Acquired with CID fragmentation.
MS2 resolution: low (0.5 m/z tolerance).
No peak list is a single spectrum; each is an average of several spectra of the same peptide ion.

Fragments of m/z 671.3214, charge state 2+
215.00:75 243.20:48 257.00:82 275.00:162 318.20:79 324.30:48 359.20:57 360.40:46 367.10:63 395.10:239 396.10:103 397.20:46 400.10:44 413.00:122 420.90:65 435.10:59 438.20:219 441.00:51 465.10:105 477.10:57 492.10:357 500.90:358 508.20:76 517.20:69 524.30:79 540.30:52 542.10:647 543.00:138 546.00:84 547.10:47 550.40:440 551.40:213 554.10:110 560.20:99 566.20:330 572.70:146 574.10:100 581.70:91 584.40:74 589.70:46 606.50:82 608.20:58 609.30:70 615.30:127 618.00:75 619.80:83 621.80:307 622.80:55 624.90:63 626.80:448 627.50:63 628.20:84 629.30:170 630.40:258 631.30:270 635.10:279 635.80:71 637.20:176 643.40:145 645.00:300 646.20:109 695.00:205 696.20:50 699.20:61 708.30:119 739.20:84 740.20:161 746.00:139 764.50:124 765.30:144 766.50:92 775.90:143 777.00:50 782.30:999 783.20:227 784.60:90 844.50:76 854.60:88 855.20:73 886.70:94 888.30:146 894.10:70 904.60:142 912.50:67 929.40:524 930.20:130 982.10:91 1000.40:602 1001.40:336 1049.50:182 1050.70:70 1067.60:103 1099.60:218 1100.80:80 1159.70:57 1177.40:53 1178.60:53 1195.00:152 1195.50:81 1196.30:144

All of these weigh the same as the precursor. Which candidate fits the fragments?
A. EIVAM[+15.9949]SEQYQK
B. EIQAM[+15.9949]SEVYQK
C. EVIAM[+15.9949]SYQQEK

Candidate A.

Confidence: 0.99
Fragment annotation: 215.00 is a2+, 243.20 is b2+, 275.00 is y2+, 395.10 is b4-H2O+, 438.20 is y3+, 500.90 is y8++, 550.40 is y9++, 560.20 is b5+, 566.20 is y4+, 629.30 is b6-H2O+, 765.30 is y6-NH3+, 782.30 is y6+, 783.20 is y6+ iso1, 929.40 is y7+, 1000.40 is y8+, 1001.40 is y8+ iso1, 1049.50 is b9-H2O+, 1050.70 is b9-H2O+ iso1, 1099.60 is y9+, 1177.40 is b10-H2O+, 1178.60 is b10-NH3+, 1195.50 is b10+